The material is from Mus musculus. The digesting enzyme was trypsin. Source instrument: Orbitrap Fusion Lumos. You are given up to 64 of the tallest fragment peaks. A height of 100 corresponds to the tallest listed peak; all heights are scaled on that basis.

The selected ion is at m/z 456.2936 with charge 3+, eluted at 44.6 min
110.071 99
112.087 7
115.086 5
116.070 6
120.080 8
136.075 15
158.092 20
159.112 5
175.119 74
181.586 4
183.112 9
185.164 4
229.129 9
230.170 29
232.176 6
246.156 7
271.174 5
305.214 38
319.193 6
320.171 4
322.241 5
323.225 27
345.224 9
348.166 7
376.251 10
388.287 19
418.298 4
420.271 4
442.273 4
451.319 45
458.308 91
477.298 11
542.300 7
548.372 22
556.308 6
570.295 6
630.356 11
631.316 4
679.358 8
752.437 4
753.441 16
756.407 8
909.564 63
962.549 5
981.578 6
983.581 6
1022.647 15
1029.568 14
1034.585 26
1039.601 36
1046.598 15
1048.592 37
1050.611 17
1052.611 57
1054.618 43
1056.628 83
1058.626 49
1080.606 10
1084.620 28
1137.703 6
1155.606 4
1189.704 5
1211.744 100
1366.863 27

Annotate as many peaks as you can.
175.119 = y1 | 246.156 = y2 | 345.224 = y3 | 458.308 = y4 | 630.356 = y6 | 909.564 = b3 | 1022.647 = b4 | 158.092 = y1-NH3 | 229.129 = y2-NH3 | 556.308 = y5-NH3 | 1366.863 = precursor | 112.087 = imm. R-NH3 | 305.214 = cleaved tag

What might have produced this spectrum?
[TMTpro]-K[TMTpro]GDIVAR
P(correct): 99%

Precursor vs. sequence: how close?
Compared with the calculated m/z (456.2936), the error amounts to 0.0 ppm.

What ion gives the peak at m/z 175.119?
The signal at m/z 175.119 corresponds to y1, namely the last residue (R), charge 1+.

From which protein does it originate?
Serine/threonine-protein kinase N1 (Pkn1, P70268), residues 652 to 658; the same sequence is also encoded elsewhere (other genes: 1).